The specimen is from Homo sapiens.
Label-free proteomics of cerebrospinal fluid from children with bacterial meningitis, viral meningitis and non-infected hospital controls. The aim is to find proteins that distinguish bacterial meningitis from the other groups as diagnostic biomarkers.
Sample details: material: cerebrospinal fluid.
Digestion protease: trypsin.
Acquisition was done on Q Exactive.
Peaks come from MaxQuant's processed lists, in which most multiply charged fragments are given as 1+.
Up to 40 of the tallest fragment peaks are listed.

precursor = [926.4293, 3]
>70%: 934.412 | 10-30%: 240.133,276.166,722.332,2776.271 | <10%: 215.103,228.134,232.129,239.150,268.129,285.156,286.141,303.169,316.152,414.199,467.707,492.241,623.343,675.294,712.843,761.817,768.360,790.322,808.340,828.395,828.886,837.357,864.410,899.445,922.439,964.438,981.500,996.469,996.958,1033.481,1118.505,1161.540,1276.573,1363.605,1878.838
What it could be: {"EGVQKEDIPPADLSDQVPDTESETR + a sodium ion in place of a proton (+21.982 Da) (site open)": "high"}
Protein's organism: Homo sapiens
Labelled peaks:
276.17	y2
492.24	y4
722.33	y6
837.36	y7
934.41	y8
467.71	y8^2
1033.48	y9
1161.54	y10
1276.57	y11
1363.61	y12
1878.84	y17
996.47	y18^2
1118.51	y20^2
864.41	y23^3
286.14	b3
414.20	b4
899.45	b8
922.44	b17^2
268.13	b3-H2O
768.36	b7-H2O
228.13	int. VQ
285.16	int. GVQ
316.15	int. LSD